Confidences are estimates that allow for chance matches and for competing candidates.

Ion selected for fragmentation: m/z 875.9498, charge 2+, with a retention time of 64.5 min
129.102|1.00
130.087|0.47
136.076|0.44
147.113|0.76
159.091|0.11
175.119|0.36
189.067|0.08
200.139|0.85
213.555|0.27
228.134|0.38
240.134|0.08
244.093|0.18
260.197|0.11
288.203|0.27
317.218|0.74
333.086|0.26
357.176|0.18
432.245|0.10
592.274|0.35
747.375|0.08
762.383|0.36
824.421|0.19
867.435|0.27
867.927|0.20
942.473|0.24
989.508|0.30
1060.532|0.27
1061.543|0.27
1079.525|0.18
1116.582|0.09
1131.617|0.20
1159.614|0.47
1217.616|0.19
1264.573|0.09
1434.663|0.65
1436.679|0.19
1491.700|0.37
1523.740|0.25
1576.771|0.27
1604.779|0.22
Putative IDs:
  NISFERLEAVC[+57.0215]DGLK	90%
Molecular formula: C75H123N21O25S; Calculated monoisotopic mass: 1749.8720 Da; Precursor error: +7.5 ppm; Explained intensity: 73%; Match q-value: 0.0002; Source protein: Tropomodulin (DPMN_023044, A0A9D4LKB8); Residues: 220-234; Precursor neutral mass: 1749.885 Da; Order not shown by the fragments: N1-I2, S3-R6, L7-E8
Peaks accounted for: {"y1": 147.11, "y2": 260.20, "y3": 317.22, "y4": 432.25, "y5": 592.27, "y7": 762.38, "y13": 1523.74, "b2": 228.13, "b6": 747.38, "b8": 989.51, "b9": 1060.53, "b10": 1159.61, "b12": 1434.66, "b13": 1491.70, "b14": 1604.78, "y1-H2O": 129.10, "y1-NH3": 130.09, "a2": 200.14, "a10": 1131.62, "a14": 1576.77, "p-NH3++": 867.44, "int(C[+57.0215]DG)": 333.09, "b9 iso1": 1061.54}

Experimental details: Derived from Dreissena polymorpha. The proteins had been digested by trypsin. The measurements were made on Q Exactive.